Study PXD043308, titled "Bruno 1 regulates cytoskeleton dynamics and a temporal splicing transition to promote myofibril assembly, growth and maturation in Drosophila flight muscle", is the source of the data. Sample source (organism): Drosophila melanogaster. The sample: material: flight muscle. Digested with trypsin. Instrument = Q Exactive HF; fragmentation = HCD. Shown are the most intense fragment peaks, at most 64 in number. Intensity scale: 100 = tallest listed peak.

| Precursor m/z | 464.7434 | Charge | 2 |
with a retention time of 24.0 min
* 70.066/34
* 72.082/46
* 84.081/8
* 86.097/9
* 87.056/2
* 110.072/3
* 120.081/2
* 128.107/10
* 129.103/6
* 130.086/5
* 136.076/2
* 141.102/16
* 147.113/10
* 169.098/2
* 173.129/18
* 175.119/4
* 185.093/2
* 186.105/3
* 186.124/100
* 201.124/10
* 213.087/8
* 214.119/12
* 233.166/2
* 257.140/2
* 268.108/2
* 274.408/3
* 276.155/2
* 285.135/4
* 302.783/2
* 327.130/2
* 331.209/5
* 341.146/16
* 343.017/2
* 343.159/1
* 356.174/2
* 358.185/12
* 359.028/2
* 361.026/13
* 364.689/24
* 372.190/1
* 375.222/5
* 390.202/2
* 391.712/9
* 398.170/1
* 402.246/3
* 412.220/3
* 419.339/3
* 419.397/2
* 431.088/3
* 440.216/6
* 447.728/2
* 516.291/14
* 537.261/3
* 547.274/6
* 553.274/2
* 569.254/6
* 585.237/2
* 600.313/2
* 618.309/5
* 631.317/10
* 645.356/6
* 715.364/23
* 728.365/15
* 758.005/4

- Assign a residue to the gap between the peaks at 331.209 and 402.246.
  The residue mass of alanine (A) is 71.037, which matches the gap of 71.037.

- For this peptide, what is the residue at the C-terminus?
  Arginine (R)

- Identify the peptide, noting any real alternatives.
  VTPDNAVGR
Chance of being right: 0.90

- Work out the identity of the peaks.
  70.066	Imm-P
72.082	Imm-V
87.056	Imm-N
173.129	a2
175.119	y1
201.124	b2
327.130	internal-PDN
331.209	y3
356.174	y7-NH3^2
364.689	y7^2
398.170	internal-PDNA
402.246	y4
516.291	y5
631.317	y6
728.365	y7

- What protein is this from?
  Eukaryotic translation initiation factor 3 subunit F-1 (eIF3f1, Q9VN50), residues 218 to 226.

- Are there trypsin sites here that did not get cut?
  No, none.

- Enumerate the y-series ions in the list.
  y1, y3, y4, y5, y6 and y7.

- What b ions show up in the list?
  b2.